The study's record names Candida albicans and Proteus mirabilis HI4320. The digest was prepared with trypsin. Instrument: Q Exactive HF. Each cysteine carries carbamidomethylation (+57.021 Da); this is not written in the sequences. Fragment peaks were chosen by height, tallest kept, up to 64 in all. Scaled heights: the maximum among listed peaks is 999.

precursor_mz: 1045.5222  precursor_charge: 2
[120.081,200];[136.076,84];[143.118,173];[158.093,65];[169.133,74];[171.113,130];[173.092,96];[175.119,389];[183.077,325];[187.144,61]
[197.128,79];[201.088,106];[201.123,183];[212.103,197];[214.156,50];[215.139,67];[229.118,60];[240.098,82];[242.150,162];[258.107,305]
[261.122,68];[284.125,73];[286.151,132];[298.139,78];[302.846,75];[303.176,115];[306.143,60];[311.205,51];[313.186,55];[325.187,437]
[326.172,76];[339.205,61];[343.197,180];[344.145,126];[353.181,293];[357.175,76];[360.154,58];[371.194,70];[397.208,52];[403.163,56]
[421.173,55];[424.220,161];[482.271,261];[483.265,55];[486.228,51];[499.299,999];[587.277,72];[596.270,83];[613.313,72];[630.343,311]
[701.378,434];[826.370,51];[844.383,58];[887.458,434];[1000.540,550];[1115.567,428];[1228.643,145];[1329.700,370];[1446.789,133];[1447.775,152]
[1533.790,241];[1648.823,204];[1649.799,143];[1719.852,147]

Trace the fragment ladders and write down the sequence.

Precursor neutral mass is 2089.030 Da (m/z 1045.5222, charge state 2+).

y series from the C-terminal end, starting value H2O + H+ (19.018):
y1 175.119: +156.101 = R
y2 303.176: +128.057 = Q
y4 499.299: +196.123 = a gap that may be P + V (this step gives no order)
y5 630.343: +131.044 = M
y6 701.378: +71.035 = A
y7 887.458: +186.080 = W
y8 1000.540: +113.082 = L/I
y9 1115.567: +115.027 = D
y10 1228.643: +113.076 = L/I
y11 1329.700: +101.057 = T
y13 1533.790: +204.090 = a gap that may be F + G (this step gives no order)
y14 1648.823: +115.033 = D
y15 1719.852: +71.029 = A
From the last y ion up to MH+: 370.19 = a stretch of undetermined residues

b ladder (N-terminus first), start = proton (1.007):
b2 201.088: +200.081 = a gap that may be A + E (this step gives no order)
b3 258.107: +57.019 = G
b4 371.194: +113.087 = L/I

Together the steps give <gap 200.081>GLAD<gap 204.090>TLDLWAM<gap 196.123>QR, with each open stretch written as its mass. L stands for leucine or isoleucine, which have the same mass.

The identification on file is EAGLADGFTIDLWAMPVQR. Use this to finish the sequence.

EA weighs 200.080, for the gap of 200.081.
GF weighs 204.090, for the gap of 204.090.
PV weighs 196.121, for the gap of 196.123.
The whole peptide comes to 2089.030 Da, against 2089.030 measured.

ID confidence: 99%
Peak annotations: 120.081 = Imm-F | 143.118 = int GL-CO | 158.093 = y1-NH3 | 169.133 = int PV-CO | 171.113 = int GL | 173.092 = a2 | 175.119 = y1 | 183.077 = b2-H2O | 187.144 = int TI-CO | 197.128 = int PV | 201.088 = b2 | 201.123 = int ID-CO | 215.139 = int TI | 229.118 = int ID | 240.098 = b3-H2O | 242.150 = int AGL | 258.107 = b3 | 286.151 = y2-NH3 | 303.176 = y2 | 306.143 = int GFT | 313.186 = int AGLA | 325.187 = int PVQ | 343.197 = a4 | 353.181 = b4-H2O | 357.175 = int GLAD | 371.194 = b4 | 421.173 = int DGFT | 424.220 = b5-H2O | 482.271 = y4-NH3 | 499.299 = y4 | 596.270 = b7-H2O | 613.313 = y5-NH3 | 630.343 = y5 | 701.378 = y6 | 844.383 = b9-H2O | 887.458 = y7 | 1000.540 = y8 | 1115.567 = y9 | 1228.643 = y10 | 1329.700 = y11 | 1533.790 = y13 | 1648.823 = y14 | 1719.852 = y15